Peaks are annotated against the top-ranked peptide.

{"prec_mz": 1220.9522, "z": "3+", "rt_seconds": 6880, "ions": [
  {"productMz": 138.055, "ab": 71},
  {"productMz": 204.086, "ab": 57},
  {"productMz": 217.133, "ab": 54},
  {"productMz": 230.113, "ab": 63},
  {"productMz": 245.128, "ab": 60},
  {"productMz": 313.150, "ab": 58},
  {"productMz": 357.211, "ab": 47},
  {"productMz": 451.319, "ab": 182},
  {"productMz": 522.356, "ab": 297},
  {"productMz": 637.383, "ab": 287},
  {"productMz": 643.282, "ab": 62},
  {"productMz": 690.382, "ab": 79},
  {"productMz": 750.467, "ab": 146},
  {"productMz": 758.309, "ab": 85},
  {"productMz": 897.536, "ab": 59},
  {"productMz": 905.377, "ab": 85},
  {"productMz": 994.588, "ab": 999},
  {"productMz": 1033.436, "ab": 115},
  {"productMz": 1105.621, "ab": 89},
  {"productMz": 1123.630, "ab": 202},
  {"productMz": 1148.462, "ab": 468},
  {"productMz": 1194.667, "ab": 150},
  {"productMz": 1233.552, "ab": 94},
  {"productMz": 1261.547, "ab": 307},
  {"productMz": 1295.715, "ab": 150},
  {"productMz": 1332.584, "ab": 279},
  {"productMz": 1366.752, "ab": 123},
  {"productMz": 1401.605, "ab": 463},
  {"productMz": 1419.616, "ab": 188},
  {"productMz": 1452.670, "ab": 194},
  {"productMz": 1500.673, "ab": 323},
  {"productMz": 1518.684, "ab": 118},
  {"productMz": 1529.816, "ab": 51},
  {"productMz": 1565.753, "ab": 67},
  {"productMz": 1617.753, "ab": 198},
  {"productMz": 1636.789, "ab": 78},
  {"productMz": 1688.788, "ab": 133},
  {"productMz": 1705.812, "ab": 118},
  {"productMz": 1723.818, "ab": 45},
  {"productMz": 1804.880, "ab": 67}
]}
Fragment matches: [(451.319, "y1"), (522.356, "y2"), (637.383, "y3"), (750.467, "y4"), (897.536, "y5"), (994.588, "y6"), (1123.630, "y7"), (1194.667, "y8"), (1295.715, "y9"), (1366.752, "y10"), (1529.816, "y11"), (643.282, "b5"), (758.309, "b6"), (905.377, "b7"), (1033.436, "b8"), (1148.462, "b9"), (1261.547, "b10"), (1332.584, "b11"), (1419.616, "b12"), (1518.684, "b13"), (1617.753, "b14"), (1688.788, "b15"), (1105.621, "y7-H2O"), (1401.605, "b12-H2O"), (1500.673, "b13-H2O"), (1233.552, "a10"), (217.133, "int(PF-CO)"), (230.113, "int(TQ)"), (245.128, "int(PF)"), (357.211, "int(ASVV)")]
Peptide candidates:
1) VENHYDFQDIASVVALTQTYATAEPFIDAK(tmtpro) (0.99)
Modifications: a TMTpro tag on K30; Calculated monoisotopic mass: 3659.8320 Da; Backbone bonds with an ion: 22 of 29; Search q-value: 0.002; From protein: Synapsin-2 (Syn2, Q63537); Residues: 283-312; Protein's organism: Rattus norvegicus; Residues the ladder does not order: V1-Y5, L16-T19

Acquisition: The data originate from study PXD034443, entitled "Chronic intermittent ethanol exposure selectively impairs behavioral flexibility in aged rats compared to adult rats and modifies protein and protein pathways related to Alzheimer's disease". Sample source (organism): Rattus norvegicus. The sample: material: hippocampus; time: young adult (8 weeks old at start); extract: phosphopeptide enrichment; tmt mix: ethanol gavage and water gavage rats; fraction: 3. Proteolytic enzyme: trypsin. Spectra were acquired on Q Exactive HF.